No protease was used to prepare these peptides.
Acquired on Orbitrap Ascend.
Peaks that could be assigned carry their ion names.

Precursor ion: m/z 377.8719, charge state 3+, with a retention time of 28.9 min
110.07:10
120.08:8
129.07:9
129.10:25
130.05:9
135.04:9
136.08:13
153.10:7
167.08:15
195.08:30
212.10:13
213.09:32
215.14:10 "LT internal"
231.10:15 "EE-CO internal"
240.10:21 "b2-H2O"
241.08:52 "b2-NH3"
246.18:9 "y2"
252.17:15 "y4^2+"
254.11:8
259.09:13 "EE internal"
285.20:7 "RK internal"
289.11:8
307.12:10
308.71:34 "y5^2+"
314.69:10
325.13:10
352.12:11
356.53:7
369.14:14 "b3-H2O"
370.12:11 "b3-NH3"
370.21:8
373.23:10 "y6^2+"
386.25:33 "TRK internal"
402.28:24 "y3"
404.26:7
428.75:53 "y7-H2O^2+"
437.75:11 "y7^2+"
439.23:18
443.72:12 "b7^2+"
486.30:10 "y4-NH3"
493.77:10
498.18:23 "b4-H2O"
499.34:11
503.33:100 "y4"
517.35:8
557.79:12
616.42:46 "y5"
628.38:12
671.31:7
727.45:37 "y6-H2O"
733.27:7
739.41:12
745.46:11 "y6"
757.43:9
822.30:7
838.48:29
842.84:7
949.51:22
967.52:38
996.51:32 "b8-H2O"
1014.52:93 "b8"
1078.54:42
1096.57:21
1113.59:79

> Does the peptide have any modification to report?
No modification to report.

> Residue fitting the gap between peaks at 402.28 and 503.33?
The gap comes to 101.05. The residue that fits is threonine (T), residue mass 101.05.

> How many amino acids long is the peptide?
9 residues in total.

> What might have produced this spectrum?
QEEELTRKV, 99%

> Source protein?
Coiled-coil alpha-helical rod protein 1 (CCHCR1, Q8TD31), residues 308 to 316.

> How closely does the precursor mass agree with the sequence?
The calculated m/z comes out at 377.8717, for an error of +0.6 ppm.

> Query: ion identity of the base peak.
At m/z 503.33: y4, corresponding to the last 4 residues (TRKV), charge 1+.

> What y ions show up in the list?
y2, y3, y4, y5, y6 and y7.